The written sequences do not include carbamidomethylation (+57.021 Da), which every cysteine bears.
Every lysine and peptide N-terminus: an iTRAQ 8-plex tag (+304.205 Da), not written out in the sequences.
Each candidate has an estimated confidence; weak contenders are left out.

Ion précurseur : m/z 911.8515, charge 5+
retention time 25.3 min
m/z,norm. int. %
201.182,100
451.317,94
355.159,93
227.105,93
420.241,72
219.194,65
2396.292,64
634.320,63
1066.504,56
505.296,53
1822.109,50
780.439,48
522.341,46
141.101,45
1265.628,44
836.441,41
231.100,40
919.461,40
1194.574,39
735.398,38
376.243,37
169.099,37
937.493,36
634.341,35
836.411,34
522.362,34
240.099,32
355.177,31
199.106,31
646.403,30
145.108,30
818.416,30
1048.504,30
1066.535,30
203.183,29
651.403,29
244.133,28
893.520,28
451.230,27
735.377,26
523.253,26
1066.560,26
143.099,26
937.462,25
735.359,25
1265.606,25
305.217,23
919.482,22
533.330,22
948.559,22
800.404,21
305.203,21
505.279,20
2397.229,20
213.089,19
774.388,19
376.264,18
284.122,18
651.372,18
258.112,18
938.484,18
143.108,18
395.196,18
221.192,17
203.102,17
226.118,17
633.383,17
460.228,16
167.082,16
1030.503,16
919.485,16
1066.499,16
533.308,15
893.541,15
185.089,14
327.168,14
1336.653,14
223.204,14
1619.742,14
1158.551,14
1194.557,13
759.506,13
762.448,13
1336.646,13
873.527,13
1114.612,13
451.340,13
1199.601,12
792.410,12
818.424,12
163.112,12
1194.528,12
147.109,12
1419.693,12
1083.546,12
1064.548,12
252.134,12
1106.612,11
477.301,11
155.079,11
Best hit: AEETTTEQAATEAPAPEQPATEEAKEETIIEEAK
Certainty: confident, 99%
Mods: only the fixed ones | Calculated mass: 4554.3117 Da | Intensity explained: 36% | Neutral mass: 4554.221 Da | Residues the ladder does not order: T11-Q18, P19-A20, T21-I29
Ion assignments:
226.118	int(AAT-18)
244.133	int(AAT)
305.217	intact tag
355.159	int(PEQ)
376.243	b1
395.196	int(PAPE)
451.317	y1
477.301	a2
505.296	b2
522.362	y2
523.253	int(PAPEQ)
633.383	y3-18
634.341	b3
651.403	y3
735.377	b4
762.448	y4-18
780.439	y4
818.424	b5-18
836.441	b5
893.520	y5
919.461	b6-18
937.493	b6
938.484	b6 isotope
1048.504	b7-18
1066.535	b7
1114.612	y14^2+
1194.574	b8
1265.606	b9
1336.653	b10
1419.693	b11-18
1619.742	b13-18
2396.292	y16

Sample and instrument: Sample: Arachis hypogaea. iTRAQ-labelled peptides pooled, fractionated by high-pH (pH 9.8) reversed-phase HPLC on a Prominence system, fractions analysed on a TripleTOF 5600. Conditions of this sample: run type: fraction series; material: shell; extract: high-pH reversed-phase peptide fraction; itraq channels: mixed treatment conditions. Digestion protease: trypsin. The measurements were made on TripleTOF 5600.